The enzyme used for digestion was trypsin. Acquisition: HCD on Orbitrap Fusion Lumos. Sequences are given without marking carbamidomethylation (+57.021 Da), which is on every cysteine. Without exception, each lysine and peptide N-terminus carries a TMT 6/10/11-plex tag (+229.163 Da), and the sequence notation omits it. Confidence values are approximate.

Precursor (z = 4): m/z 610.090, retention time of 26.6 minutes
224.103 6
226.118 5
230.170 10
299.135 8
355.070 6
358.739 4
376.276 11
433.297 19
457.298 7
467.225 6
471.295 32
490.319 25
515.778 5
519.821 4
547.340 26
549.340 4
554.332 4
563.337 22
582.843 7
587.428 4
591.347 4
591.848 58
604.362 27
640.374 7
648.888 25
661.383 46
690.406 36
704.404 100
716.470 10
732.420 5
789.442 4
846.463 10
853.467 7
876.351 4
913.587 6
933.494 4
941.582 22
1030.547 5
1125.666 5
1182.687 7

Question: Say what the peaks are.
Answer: 376.276 -> y1, 433.297 -> y2, 490.319 -> y3, 547.340 -> y4, 604.362 -> y5, 661.383 -> y6, 732.420 -> y7, 789.442 -> y8, 846.463 -> y9, 933.494 -> y10, 1030.547 -> y11, 515.778 -> y11^2, 587.428 -> b1, 716.470 -> b2, 358.739 -> b2^2, 941.582 -> b4, 471.295 -> b4^2, 519.821 -> b5^2, 1125.666 -> b6, 563.337 -> b6^2, 1182.687 -> b7, 591.848 -> b7^2, 640.374 -> b8^2, 704.404 -> b9^2, 853.467 -> b13^2, 554.332 -> b6-H2O^2, 582.843 -> b7-H2O^2, 913.587 -> a4, 226.118 -> int(PQ), 299.135 -> int(PSGG), 467.225 -> int(PQPSG), 230.170 -> cleaved tag

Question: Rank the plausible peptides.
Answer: KEPQPSGPQPSGGAGGGGGK (confidence 99%)